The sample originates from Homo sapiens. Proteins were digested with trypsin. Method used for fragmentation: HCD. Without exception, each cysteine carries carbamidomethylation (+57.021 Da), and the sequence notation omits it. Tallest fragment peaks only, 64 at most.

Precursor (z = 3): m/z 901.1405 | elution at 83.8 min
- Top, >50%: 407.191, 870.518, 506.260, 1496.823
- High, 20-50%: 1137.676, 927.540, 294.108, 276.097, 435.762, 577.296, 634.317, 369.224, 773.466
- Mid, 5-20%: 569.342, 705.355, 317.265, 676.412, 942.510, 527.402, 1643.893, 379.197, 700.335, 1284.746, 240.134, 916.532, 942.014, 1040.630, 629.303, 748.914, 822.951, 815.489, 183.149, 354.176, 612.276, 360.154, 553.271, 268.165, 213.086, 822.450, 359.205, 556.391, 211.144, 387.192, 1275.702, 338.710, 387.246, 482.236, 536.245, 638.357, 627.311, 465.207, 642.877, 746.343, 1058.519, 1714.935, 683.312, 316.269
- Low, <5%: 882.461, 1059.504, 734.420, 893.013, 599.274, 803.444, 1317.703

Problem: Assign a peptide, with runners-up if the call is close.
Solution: (+43.01)-SYLVAGANPAAFPDFPLGPPPPLPPR (very strong)

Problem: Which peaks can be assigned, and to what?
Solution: b3 407.191; y8 870.518; b4 506.260; y14 1496.823; y11 1137.676; y9 927.540; b2 294.108; b2-H2O 276.097; y8++ 435.762; b5 577.296; b6 634.317; y3 369.224; y7 773.466; y11++ 569.342; b7 705.355; y6 676.412; y18++ isotope 942.510; y15 1643.893; a3 379.197; y12 1284.746; internal PAA 240.134; y18++ 942.014; y10 1040.630; y14++ 748.914; y15++ isotope 822.951; internal PL-CO 183.149; internal ANPA 354.176; internal FPD 360.154; internal PLG 268.165; internal PD 213.086; y15++ 822.450; internal PL 211.144; y6++ 338.710; internal PDFPLG 627.311; y12++ 642.877; b11 1058.519; y16 1714.935; y24+++ 803.444